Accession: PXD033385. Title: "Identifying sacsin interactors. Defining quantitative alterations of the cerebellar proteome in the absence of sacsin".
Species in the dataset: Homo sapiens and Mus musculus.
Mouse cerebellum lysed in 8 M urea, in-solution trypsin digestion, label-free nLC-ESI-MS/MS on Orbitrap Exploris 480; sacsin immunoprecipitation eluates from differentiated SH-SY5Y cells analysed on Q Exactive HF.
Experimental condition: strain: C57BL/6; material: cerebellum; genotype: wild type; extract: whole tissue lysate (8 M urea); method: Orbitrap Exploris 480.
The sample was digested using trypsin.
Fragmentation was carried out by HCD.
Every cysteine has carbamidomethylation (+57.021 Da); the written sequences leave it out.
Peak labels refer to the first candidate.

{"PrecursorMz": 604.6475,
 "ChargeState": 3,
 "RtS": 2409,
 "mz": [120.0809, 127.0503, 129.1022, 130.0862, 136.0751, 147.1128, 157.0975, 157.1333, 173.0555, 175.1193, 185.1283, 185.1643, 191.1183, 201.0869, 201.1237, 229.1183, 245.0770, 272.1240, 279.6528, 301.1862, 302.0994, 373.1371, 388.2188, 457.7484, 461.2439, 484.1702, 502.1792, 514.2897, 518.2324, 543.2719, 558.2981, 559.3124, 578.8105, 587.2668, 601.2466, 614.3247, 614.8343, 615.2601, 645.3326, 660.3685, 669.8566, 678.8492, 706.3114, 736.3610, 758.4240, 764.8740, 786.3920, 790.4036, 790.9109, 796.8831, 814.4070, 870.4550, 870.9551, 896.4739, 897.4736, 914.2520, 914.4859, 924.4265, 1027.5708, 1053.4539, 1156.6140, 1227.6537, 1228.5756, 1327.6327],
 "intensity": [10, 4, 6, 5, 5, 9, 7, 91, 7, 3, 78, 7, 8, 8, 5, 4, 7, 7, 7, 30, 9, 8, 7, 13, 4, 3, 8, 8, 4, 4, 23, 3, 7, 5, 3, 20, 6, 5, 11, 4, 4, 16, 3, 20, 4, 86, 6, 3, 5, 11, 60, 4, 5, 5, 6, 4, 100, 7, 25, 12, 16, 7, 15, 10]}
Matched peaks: y1-18 (129.1022), y1-17 (130.0862), y1 (147.1128), internal-VG (157.0975), a2 (157.1333), internal-GD (173.0555), b2 (185.1283), internal-EA (201.0869), internal-IS (201.1237), internal-DE (245.0770), internal-VGD (272.1240), y3 (301.1862), internal-GDE (302.0994), internal-GDEA (373.1371), y4 (388.2188), y8^2 (457.7484), y9^2 (514.2897), y15^3 (543.2719), y10^2 (578.8105), y11^2 (614.3247), y12^2 (678.8492), y13^2 (736.3610), y14^2 (764.8740), y15^2 (814.4070), y16^2 (870.9551), y8-18 (896.4739), y8 (914.4859), y9 (1027.5708), y10 (1156.6140), y11 (1227.6537)
Putative peptide: ALVGDEAELPCRISPGK (firm, 99%)
Elemental formula: C77H130N22O26S | Theoretical neutral mass: 1810.9247 Da | Explained intensity: 75% | Bond coverage: 12 of 16 | Protein match: Myelin-oligodendrocyte glycoprotein (Mog, Q61885) | Location: 42-58 | Species: Mus musculus | Measured neutral mass: 1810.921 Da | Residues the ladder does not order: P10-I13, P15-G16
Looks chimeric with: AFTGREFDELSPSAQR (3+), giving y1 (175.1193), y4 (461.2439), y5 (558.2981), y6 (645.3326), b8 (924.4265)